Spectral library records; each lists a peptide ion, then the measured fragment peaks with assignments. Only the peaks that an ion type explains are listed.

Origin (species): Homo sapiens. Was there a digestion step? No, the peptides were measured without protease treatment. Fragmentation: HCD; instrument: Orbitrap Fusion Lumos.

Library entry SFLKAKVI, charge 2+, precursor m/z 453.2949
207.113; 999 [a2]
235.108; 367 [b2]
671.483; 321 [y6]
558.398; 313 [y5]
132.102; 214 [y1]
774.489; 170 [b7]
547.325; 167 [b5]
387.748; 161 [b7^2]
675.420; 161 [b6]
430.301; 137 [y4]
427.303; 120 [int(KAKV)]
441.319; 114 [int(LKAK)]
242.187; 110 [int(LK)]
231.171; 104 [y2]
336.244; 102 [y6^2]
200.140; 100 [int(KA)]
378.742; 92 [b7-H2O^2]
756.478; 89 [b7-H2O]
328.235; 83 [int(KAK)]
409.779; 75 [y7^2]
120.081; 71 [imm(F)]
348.192; 71 [b3]
359.266; 67 [y3]
529.314; 59 [b5-H2O]
299.208; 58 [int(AKV)]
476.287; 46 [b4]
746.493; 28 [a7]
233.165; 27 [int(FL-CO)]
313.224; 26 [int(LKA)]
444.290; 23 [prec-H2O^2]
519.330; 18 [a5]
279.703; 15 [y5^2]
412.293; 13 [y4-H2O]
261.160; 11 [int(FL)]
818.551; 11 [y7]
228.171; 11 [int(KV)]
338.213; 10 [b6^2]
Match confidence: high, 99%